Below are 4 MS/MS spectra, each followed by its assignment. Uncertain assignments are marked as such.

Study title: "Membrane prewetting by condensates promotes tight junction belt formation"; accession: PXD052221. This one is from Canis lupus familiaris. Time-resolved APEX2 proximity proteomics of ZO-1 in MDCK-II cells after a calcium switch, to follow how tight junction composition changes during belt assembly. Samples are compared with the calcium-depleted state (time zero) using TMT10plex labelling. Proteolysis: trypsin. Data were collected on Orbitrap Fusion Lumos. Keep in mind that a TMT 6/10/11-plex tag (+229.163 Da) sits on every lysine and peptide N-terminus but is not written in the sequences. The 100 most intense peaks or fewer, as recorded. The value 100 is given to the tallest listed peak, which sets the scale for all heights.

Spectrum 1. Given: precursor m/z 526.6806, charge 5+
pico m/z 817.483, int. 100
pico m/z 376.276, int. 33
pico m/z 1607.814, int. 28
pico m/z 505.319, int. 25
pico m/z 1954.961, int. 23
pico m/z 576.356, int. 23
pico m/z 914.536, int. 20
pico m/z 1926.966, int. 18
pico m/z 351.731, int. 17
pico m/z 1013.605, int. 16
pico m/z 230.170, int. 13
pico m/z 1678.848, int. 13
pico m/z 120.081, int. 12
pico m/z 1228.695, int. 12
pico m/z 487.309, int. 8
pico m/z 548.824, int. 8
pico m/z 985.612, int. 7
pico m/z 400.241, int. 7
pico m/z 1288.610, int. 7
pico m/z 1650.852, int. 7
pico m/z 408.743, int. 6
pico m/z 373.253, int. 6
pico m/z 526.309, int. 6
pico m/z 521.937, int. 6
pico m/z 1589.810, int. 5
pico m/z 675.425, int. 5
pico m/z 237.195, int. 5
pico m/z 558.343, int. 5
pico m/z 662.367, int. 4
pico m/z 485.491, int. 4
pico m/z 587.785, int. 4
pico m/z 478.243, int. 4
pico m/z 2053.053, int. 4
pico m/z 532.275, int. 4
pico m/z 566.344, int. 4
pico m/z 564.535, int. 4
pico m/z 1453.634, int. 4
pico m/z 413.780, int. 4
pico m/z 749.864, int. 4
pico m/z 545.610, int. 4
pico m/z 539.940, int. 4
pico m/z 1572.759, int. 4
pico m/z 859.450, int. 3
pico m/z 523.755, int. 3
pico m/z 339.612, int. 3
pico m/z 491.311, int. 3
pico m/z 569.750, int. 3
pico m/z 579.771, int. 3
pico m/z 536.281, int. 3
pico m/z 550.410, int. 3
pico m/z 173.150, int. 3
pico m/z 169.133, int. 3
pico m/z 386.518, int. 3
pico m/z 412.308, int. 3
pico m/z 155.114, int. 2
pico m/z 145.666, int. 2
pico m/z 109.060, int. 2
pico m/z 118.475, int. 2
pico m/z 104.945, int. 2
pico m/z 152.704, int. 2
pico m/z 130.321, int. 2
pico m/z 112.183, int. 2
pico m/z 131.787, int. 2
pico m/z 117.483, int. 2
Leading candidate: no reliable match

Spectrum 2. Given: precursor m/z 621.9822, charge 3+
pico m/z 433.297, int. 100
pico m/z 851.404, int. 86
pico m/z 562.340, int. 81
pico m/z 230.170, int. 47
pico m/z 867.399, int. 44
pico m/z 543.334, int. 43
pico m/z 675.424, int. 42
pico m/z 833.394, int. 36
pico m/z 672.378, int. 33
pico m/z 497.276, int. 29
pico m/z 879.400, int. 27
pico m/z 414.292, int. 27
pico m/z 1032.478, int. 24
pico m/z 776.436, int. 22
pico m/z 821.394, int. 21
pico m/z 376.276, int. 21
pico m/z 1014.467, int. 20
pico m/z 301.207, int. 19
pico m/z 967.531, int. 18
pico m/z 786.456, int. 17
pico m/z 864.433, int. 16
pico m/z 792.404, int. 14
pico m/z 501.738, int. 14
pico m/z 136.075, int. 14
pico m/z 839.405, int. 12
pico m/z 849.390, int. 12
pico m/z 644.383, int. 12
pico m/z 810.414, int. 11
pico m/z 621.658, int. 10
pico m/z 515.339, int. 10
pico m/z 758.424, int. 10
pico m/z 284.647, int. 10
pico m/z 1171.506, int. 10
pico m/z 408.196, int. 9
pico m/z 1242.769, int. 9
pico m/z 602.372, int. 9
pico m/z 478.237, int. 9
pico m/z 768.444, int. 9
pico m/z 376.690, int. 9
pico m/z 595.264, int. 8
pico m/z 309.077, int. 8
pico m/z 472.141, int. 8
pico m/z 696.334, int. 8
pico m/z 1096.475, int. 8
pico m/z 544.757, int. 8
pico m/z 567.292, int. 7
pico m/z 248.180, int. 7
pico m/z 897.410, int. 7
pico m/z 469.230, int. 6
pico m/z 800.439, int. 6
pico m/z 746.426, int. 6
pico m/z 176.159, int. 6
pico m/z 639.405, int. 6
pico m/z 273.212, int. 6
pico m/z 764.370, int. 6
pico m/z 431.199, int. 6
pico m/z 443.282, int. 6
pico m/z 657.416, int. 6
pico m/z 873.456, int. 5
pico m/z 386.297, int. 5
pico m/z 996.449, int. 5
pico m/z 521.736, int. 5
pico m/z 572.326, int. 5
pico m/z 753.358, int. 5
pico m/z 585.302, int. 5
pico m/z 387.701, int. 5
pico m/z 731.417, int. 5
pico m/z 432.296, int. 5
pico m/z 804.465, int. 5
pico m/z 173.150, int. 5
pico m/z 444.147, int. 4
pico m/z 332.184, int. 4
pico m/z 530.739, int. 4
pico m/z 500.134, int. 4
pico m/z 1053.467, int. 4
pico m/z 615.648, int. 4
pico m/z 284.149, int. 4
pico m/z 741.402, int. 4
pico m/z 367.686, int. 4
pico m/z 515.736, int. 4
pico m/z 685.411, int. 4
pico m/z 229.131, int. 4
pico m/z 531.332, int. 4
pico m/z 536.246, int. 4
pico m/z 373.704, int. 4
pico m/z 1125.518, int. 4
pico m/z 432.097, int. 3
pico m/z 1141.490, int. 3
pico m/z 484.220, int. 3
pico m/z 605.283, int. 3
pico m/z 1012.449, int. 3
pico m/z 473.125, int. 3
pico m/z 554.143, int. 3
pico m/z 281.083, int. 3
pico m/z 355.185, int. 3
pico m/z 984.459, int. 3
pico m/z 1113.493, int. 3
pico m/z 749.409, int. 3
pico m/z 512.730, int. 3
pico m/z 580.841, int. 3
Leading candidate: ALEESNYELEGK + an aluminium ion in place of three protons (+23.958 Da) (site open)
ID confidence: 90%
Identified fragments: y1 = 376.276 | y2 = 433.297 | y3 = 562.340 | y4 = 675.424 | y5 = 804.465 | y6 = 967.531 | y10+++ = 484.220 | b1 = 301.207 | b2 = 414.292 | b3 = 567.292 | b4 = 696.334 | b6 = 897.410 | y4-H2O = 657.416 | y5-H2O = 786.456 | b6-H2O = 879.400 | b8-H2O = 1171.506 | a1 = 273.212 | a2 = 386.297 | imm(Y) = 136.075 | intact tag = 230.170

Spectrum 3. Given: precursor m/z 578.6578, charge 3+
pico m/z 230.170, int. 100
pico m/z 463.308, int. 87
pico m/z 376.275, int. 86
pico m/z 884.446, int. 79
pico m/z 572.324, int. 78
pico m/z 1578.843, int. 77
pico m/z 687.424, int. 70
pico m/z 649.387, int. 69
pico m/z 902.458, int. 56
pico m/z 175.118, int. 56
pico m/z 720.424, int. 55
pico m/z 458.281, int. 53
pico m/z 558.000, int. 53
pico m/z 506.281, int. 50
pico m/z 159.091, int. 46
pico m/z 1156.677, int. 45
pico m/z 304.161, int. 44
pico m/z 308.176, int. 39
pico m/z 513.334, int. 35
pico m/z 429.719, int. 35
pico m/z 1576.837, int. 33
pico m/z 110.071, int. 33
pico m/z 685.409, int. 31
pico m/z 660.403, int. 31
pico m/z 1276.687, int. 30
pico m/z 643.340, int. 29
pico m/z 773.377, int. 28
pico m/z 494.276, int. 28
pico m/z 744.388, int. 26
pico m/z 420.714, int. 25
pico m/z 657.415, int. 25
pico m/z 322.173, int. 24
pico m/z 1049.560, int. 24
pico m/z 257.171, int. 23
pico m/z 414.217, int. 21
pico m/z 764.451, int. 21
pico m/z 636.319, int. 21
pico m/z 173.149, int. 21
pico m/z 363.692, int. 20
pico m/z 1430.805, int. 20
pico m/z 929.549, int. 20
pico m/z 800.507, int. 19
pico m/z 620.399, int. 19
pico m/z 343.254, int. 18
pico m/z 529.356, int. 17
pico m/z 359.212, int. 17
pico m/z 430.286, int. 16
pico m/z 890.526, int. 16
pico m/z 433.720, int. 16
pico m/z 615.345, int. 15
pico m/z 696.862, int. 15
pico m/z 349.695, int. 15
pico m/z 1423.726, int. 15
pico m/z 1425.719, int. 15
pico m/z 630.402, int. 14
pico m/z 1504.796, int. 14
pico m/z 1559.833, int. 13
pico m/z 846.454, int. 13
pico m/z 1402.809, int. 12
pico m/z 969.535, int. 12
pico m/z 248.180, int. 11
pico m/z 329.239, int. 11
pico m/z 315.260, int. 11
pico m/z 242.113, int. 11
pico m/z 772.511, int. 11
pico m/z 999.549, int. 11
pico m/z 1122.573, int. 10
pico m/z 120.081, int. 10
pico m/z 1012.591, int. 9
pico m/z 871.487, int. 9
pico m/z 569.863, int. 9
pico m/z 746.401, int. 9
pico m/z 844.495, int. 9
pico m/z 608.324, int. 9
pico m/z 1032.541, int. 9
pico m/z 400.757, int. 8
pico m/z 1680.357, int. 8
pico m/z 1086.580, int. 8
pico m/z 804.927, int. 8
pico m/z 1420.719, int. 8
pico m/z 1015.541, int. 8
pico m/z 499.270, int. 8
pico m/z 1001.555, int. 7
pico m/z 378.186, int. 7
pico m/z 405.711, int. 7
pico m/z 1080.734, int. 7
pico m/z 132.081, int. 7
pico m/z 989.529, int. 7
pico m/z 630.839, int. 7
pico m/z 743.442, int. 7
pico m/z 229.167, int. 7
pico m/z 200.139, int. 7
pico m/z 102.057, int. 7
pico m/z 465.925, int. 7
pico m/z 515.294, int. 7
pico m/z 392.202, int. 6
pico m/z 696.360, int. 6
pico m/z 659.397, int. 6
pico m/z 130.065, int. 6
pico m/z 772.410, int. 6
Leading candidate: not identified

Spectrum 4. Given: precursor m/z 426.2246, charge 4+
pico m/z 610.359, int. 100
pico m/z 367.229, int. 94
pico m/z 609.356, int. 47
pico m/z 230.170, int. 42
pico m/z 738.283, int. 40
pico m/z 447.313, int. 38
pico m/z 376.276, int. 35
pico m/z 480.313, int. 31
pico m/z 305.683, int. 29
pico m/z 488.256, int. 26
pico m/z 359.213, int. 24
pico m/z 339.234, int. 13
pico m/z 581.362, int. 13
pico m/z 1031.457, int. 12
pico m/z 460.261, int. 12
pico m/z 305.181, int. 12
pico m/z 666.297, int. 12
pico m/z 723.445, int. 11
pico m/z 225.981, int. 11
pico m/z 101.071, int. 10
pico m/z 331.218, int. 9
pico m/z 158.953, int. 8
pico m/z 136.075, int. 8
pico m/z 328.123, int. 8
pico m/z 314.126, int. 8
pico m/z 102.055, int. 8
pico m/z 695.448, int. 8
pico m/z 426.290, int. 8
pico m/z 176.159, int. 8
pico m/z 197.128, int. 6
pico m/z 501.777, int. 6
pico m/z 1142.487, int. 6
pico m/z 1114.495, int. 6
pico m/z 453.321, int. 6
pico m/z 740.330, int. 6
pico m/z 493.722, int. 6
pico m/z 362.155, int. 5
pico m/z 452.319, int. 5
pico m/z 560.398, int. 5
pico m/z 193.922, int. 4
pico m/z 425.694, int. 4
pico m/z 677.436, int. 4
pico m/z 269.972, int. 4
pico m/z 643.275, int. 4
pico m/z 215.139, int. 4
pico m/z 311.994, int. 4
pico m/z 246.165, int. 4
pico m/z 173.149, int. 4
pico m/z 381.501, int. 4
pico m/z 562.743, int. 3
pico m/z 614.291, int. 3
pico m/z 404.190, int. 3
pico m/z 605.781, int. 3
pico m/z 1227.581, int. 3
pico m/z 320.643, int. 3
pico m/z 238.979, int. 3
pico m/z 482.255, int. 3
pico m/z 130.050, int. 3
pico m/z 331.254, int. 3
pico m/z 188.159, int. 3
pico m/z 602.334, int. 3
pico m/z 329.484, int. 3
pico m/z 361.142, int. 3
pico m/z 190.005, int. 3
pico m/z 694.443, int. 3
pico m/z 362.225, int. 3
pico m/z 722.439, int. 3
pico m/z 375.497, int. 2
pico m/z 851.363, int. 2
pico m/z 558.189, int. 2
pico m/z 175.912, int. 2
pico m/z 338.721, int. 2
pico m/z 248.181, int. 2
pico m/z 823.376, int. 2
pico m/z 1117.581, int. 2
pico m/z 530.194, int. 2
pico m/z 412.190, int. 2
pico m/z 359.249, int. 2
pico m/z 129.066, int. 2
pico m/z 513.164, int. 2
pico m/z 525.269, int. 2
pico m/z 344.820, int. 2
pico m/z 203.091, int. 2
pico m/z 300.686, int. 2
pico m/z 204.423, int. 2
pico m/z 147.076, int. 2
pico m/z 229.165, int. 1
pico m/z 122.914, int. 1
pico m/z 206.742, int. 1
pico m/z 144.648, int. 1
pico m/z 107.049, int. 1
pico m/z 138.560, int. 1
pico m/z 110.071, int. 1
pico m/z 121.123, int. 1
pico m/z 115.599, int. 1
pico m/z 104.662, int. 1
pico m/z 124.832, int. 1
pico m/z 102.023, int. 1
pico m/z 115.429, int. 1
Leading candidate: EEPDIYQIAK with a calcium ion in place of two protons (+37.947 Da); the site is not settled
ID confidence: 90%
From protein: Tight junction protein 1 (TJP1, O97758); Position in protein: 663-672
Identified fragments: y1 = 376.276 | y2 = 447.313 | y3 = 560.398 | y7 = 1117.581 | b1 = 359.213 | b2 = 488.256 | b4 = 738.283 | b5 = 851.363 | b7 = 1142.487 | y1-NH3 = 359.249 | a1 = 331.218 | a2 = 460.261 | a5 = 823.376 | a7 = 1114.495 | int D(ca)IYQ = 558.189 | imm(Q) = 101.071 | imm(E) = 102.055 | imm(Y) = 136.075 | intact tag = 230.170